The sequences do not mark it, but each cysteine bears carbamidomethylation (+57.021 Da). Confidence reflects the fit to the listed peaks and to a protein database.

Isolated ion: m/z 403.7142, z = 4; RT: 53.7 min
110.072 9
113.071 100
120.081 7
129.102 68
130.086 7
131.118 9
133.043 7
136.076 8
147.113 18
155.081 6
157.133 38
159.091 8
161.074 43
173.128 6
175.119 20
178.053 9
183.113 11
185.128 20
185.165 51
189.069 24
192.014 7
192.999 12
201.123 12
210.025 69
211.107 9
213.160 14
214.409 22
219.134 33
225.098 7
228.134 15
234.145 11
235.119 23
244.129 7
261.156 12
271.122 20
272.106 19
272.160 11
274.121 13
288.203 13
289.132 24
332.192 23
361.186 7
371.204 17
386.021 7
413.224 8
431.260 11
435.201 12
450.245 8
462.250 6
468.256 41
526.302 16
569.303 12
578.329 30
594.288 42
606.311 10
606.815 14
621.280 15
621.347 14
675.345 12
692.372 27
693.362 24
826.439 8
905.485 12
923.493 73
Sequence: GMVLCKPGSITPHSK
Chance of being right: 0.99
Alternatives: none
Modified residues: only the fixed ones
Formula: C69H118N20O20S2
Error: +0.3 ppm
Backbone bonds with an ion: 11 of 14
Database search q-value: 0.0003
Measured neutral mass: 1610.828 Da
Stretches of unproven order: G1-M2, V3-L4, G8-S9
Fragment matches:
110.072,immonium H
129.102,y1-H2O
130.086,y1-NH3
133.043,immonium C(cam)
147.113,y1
161.074,a2
189.069,b2
228.134,y6(3+)
234.145,y2
371.204,y3
450.245,y4-H2O
462.250,y9(2+)
468.256,y4
526.302,y10(2+)
569.303,y5
606.311,y11(2+)
606.815,y11(2+) isotope
826.439,y8
905.485,y9-H2O
923.493,y9

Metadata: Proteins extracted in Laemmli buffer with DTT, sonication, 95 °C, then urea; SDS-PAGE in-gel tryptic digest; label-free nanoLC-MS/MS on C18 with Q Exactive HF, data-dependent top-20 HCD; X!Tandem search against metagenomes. Experimental condition: organism: microbial mat metagenome (Epsilon- and Gammaproteobacteria); material: filamentous microbial biofilm; setting: shallow-water marine gas vent, about 3 m depth; extract: total protein, Laemmli buffer and urea, in-gel trypsin digest; method: label-free nanoLC-MS/MS, C18, Q Exactive HF, data-dependent acquisition. The digesting enzyme was trypsin.